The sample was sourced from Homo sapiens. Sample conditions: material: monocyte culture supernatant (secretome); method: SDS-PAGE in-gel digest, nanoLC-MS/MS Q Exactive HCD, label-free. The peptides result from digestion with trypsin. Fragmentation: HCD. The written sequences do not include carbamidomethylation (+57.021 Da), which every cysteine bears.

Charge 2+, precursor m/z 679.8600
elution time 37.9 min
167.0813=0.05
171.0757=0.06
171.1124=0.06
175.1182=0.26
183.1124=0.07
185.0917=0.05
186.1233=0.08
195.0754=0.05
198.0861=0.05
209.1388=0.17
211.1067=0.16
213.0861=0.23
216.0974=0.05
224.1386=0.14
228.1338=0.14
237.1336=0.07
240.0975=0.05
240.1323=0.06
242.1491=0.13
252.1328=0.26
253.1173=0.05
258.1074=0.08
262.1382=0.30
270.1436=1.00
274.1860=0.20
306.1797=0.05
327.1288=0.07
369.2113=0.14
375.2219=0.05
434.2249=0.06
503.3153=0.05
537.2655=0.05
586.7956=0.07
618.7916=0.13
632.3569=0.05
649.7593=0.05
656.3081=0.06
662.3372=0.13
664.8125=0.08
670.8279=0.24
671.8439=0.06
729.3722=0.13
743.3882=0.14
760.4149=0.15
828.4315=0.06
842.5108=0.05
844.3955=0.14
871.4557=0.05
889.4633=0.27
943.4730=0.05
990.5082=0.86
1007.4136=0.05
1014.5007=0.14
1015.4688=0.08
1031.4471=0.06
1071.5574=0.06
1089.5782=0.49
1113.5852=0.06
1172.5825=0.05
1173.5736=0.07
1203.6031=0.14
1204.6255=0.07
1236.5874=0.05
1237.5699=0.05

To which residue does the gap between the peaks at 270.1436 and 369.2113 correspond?
Delta = 99.0677; match: valine (V) (residue mass 99.0684).

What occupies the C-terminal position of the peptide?
K (lysine).

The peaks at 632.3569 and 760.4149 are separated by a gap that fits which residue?
Delta = 128.0580; match: glutamine (Q) (residue mass 128.0586).

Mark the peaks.
262.1382 -> y2 +DK, 375.2219 -> y3 +I, 503.3153 -> y4 +K, 632.3569 -> y5 +E, 760.4149 -> y6 +Q, 889.4633 -> y7 +E, 990.5082 -> y8 +T, 1089.5782 -> y9 +V, 1203.6031 -> y10 +N, 270.1436 -> b2 +[Acetyl]-LN, 369.2113 -> b3 +V, 743.3882 -> y6-NH3, 871.4557 -> y7-H2O, 1071.5574 -> y9-H2O, 252.1328 -> b2-H2O, 253.1173 -> b2-NH3, 242.1491 -> a2, 240.0975 -> internal-EQ-H2O, 258.1074 -> internal-EQ

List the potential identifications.
[Acetyl]-LNVTEQEKIDK (99%)

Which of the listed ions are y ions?
y2, y3, y4, y5, y6, y7, y8, y9 and y10.

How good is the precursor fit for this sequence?
Using the theoretical m/z of 679.8617, one obtains an error of -2.5 ppm.

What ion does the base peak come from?
m/z 270.1436 is identified as b2, representing the first 2 residues (LN), charge 1+.

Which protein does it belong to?
Alpha-enolase (ENO1, P06733), residues 82 to 92.